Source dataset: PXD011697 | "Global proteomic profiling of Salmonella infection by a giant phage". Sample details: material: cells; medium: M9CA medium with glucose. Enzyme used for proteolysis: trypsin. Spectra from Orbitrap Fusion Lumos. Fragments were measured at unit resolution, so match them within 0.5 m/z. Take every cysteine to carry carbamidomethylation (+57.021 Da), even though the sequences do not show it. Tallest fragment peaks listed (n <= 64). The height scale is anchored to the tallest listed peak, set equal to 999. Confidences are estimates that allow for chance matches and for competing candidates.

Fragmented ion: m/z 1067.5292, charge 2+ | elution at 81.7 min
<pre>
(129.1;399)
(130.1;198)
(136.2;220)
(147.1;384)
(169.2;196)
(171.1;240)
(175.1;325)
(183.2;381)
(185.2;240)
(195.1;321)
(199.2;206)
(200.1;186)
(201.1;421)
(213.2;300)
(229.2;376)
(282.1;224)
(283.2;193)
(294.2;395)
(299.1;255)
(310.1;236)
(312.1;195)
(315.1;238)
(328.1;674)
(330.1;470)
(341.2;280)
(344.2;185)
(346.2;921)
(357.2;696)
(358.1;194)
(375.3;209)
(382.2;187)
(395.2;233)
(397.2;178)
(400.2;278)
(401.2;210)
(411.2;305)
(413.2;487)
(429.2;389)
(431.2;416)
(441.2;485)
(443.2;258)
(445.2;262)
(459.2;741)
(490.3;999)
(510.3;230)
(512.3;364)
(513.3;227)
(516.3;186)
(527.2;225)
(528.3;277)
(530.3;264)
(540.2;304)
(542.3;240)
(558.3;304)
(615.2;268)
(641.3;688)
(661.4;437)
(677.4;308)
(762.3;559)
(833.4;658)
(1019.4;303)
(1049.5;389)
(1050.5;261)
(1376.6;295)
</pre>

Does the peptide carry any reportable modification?
No, none to report.

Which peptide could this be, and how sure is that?
ETDLVTVGNDAWATGNPVFK (99%)

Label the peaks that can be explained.
129.1,y1-H2O+
147.1,y1+
213.2,b2-H2O+
294.2,y2+
328.1,b3-H2O+
346.2,b3+
375.3,y3-H2O+
431.2,a4+
441.2,b4-H2O+
459.2,b4+
490.3,y4+
530.3,a5+
540.2,b5-H2O+
558.3,b5+
641.3,b6-H2O+
661.4,y6+
762.3,y7+
833.4,y8+
1019.4,y9+
1376.6,y13+

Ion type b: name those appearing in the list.
b3, b4 and b5.

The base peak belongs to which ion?
m/z 490.3: y4+, the last 4 residues (PVFK), charge 1+.